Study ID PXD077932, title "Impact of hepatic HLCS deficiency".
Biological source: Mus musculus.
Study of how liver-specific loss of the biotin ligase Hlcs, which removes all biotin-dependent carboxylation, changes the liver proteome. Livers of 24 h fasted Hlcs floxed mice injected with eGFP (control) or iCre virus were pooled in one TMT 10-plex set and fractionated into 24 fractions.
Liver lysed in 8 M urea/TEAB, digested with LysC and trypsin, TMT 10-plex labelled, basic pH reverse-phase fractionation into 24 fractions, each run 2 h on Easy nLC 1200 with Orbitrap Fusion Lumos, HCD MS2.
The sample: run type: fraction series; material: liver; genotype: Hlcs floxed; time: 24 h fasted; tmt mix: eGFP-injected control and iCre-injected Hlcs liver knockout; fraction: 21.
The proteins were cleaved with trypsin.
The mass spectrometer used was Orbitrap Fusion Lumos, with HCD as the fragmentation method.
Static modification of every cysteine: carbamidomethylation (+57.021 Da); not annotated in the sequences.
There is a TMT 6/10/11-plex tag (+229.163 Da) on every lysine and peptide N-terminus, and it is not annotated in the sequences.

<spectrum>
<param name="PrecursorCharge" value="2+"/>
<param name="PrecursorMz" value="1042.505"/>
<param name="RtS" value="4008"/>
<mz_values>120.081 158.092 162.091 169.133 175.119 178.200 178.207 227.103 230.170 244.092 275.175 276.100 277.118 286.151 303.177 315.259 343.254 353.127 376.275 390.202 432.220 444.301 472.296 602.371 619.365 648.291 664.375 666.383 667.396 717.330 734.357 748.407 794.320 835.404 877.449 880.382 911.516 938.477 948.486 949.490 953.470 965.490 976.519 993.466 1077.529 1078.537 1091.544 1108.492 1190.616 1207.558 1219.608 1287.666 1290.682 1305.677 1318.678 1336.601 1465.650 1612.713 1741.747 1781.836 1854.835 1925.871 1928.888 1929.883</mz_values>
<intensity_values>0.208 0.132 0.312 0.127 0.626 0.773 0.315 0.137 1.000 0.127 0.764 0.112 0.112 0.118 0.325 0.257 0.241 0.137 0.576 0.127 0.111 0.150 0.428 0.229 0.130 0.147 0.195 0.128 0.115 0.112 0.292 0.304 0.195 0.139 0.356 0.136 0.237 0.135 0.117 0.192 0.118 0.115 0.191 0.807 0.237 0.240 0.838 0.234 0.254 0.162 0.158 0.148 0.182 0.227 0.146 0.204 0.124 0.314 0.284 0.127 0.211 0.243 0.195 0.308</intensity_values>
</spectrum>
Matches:
* IEFEEVDITMSEEQR, confident
PTMs: only the fixed ones
Formula: C86[13C]4H143N20[15N]O33S
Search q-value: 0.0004
Stretches of unproven order: S11-E12
Interpreted peaks: 175.119 [y1], 303.177 [y2], 432.220 [y3], 648.291 [y5], 880.382 [y7], 993.466 [y8], 1108.492 [y9], 1207.558 [y10], 1336.601 [y11], 1465.650 [y12], 1612.713 [y13], 1741.747 [y14], 343.254 [b1], 472.296 [b2], 619.365 [b3], 748.407 [b4], 877.449 [b5], 976.519 [b6], 1091.544 [b7], 1305.677 [b9], 1781.836 [b13], 158.092 [y1-NH3], 286.151 [y2-NH3], 1287.666 [b9-H2O], 315.259 [a1], 444.301 [a2], 277.118 [int. EF], 120.081 [imm(F)], 230.170 [cleaved tag]